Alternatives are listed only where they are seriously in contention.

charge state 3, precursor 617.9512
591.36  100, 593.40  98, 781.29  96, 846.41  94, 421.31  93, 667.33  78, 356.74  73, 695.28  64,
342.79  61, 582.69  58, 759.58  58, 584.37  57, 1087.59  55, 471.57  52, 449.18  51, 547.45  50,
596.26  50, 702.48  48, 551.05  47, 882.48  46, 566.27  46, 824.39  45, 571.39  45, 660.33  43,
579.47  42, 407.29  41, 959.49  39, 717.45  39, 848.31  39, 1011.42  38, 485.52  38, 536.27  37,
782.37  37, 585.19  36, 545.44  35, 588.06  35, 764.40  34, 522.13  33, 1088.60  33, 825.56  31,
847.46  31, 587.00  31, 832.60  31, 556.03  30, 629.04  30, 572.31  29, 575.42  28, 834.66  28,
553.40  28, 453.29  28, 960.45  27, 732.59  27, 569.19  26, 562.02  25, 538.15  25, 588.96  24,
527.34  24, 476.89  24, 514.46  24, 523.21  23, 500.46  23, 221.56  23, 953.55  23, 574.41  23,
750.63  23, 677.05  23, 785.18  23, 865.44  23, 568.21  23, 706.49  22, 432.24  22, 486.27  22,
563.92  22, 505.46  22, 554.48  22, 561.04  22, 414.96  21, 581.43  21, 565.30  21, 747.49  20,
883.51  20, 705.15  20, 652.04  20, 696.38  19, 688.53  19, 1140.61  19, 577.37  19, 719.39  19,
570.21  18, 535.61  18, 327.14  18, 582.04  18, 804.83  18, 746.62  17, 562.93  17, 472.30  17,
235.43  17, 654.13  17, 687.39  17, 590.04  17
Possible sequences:
* (+27.99)-RRELEEETNAFNC(+57.02)R, 80%
* something unlisted, 20%
Peak assignments: 593.40 b9++ | 781.29 y6 | 421.31 b6++ | 667.33 y5 | 356.74 b5++ | 759.58 b12++ | 449.18 y3 | 596.26 y4 | 702.48 b11++ | 882.48 y7 | 1011.42 y8 | 536.27 b8++ | 782.37 y6 M+1 | 629.04 b10++ | 834.66 y13++ | 476.89 b7-H2O++ | 565.30 b4-H2O | 883.51 y7 M+1 | 1140.61 y9

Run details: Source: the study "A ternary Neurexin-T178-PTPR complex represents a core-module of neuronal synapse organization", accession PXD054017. Species listed for the study: Mus musculus and Rattus norvegicus. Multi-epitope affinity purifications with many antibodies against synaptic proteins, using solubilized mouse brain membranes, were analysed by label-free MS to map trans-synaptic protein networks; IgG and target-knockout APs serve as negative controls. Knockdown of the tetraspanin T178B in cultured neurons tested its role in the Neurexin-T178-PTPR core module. Digestion protease: trypsin. Expect fragment mass errors of up to 0.5 m/z.